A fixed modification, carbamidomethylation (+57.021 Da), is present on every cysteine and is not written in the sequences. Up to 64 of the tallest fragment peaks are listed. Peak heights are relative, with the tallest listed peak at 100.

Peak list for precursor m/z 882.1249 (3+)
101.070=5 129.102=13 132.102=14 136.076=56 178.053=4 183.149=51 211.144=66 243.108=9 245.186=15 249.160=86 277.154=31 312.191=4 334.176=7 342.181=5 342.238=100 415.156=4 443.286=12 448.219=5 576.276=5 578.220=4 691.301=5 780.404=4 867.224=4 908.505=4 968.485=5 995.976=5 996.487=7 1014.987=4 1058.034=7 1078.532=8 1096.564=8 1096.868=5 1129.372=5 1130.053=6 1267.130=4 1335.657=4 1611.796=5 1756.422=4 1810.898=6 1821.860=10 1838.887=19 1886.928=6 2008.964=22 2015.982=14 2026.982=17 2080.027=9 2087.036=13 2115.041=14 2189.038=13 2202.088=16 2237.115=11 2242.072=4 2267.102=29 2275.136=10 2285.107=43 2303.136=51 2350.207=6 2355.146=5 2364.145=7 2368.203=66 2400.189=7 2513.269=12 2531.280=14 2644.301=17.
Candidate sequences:
  IYGNQDTSSQLKKFYNQVSTPLL, probability 0.99
Modifications: none
Mass error: -0.6 ppm
Matched intensity: 72%
Precursor neutral mass: 2643.353 Da
Order not fixed by the main ion series: T7-K12, K13-Q17
Peak labels: Imm-Q (101.070) | y1 (132.102) | Imm-Y (136.076) | internal PL-28 (183.149) | internal PL (211.144) | internal NQ (243.108) | y2 (245.186) | a2 (249.160) | b2 (277.154) | internal TPL (312.191) | b3 (334.176) | y3 (342.238) | internal GNQD (415.156) | y4 (443.286) | b4 (448.219) | b5 (576.276) | b6 (691.301) | b18^2 (1058.034) | b12 (1335.657) | b17 (2015.982) | b18 (2115.041) | b19 (2202.088) | a20 (2275.136) | b20-18 (2285.107) | b20 (2303.136) | y21-18 (2350.207) | y21 (2368.203) | b21 (2400.189) | b22 (2513.269) | y22 (2531.280)

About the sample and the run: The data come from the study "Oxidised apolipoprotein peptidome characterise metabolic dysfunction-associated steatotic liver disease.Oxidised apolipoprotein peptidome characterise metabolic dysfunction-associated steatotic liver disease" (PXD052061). The specimen is from Homo sapiens. Sample conditions: material: serum. Proteolytic digestion was not part of the sample preparation. MS instrument: Q Exactive.